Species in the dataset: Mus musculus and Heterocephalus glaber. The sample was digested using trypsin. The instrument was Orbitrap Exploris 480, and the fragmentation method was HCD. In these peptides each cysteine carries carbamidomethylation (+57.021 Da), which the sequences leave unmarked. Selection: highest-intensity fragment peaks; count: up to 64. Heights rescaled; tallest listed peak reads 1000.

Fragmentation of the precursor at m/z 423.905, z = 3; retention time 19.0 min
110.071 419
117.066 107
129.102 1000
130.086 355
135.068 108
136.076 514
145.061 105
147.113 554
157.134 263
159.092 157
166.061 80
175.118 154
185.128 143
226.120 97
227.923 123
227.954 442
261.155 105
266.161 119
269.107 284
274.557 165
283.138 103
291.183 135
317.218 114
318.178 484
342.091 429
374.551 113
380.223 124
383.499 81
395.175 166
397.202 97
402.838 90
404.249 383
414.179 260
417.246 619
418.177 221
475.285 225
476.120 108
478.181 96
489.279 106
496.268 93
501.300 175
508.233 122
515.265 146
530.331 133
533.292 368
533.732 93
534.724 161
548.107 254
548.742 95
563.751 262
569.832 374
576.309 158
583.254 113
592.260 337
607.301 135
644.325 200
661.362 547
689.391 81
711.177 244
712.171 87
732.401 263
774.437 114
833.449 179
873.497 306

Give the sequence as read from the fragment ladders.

Neutral mass 1268.693 Da (precursor m/z 423.905, 3+).

y ions, from the C-terminus, starting at water plus a proton (19.018):
y1 147.113: +128.095 = K
y3 317.218: +170.105 = a gap, perhaps A + V, or G + L/I
y4 404.249: +87.031 = S
y5 533.292: +129.043 = E
y6 661.362: +128.070 = Q
y7 774.437: +113.075 = L/I
y8 873.497: +99.060 = V
What remains between the final y ion and the whole peptide (MH+)? 396.20 = an open gap

The b ions, taken from the N-terminus, build up from a proton (1.007):
b2 269.107: +268.100 = a gap, perhaps H + M
b3 397.202: +128.095 = K
b4 496.268: +99.066 = V

The steps fix [268.100 Da]KVLQES[170.105 Da]K, where a mass stands for residues that they leave open. I and L are not distinguished.

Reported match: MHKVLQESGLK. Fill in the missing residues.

MH accounts for the 268.100 gap (calc. 268.099).
GL accounts for the 170.105 gap (calc. 170.106).
Total: 1268.691 Da calculated, 1268.693 Da from the precursor.

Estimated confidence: 99%
Fragment ions: 110.07 H immonium, 129.10 y1-H2O, 130.09 y1-NH3, 147.11 y1, 269.11 b2, 317.22 y3, 380.22 y10+++, 397.20 b3, 404.25 y4, 496.27 b4, 501.30 y9++, 533.29 y5, 569.83 y10++, 644.33 y6-NH3, 661.36 y6, 774.44 y7, 873.50 y8